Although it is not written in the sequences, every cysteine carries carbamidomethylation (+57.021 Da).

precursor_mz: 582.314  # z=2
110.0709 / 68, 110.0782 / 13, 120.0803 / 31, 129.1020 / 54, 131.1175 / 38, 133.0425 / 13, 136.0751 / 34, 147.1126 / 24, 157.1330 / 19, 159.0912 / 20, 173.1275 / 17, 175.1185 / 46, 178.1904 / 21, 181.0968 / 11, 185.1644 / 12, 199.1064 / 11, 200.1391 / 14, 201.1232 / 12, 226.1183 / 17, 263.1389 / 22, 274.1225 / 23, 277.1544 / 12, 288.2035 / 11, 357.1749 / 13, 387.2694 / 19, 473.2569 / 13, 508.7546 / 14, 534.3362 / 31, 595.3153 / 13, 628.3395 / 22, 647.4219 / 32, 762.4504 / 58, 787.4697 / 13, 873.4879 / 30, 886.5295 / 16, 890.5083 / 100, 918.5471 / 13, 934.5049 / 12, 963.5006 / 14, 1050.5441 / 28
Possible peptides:
- LCQDIFLVR (0.99)
Modified residues: only the fixed ones | Chemical formula: C52H86N14O14S | Monoisotopic mass: 1162.6169 Da | Intensity explained: 43% | Backbone bonds with an ion: 7 of 8 | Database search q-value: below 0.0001 | Neutral mass: 1162.613 Da
Interpreted peaks: 120.0803 immonium F | 133.0425 immonium C(cam) | 175.1185 y1 | 274.1225 b2 | 357.1749 int(QDI) | 387.2694 y3 | 534.3362 y4 | 647.4219 y5 | 762.4504 y6 | 873.4879 y7-NH3 | 890.5083 y7 | 1050.5441 y8

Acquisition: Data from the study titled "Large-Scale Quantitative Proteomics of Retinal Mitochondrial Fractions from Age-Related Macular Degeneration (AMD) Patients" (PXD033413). Organism(s): Homo sapiens. The enzyme used for digestion was trypsin. Measurements were performed with Orbitrap Fusion Lumos as the instrument.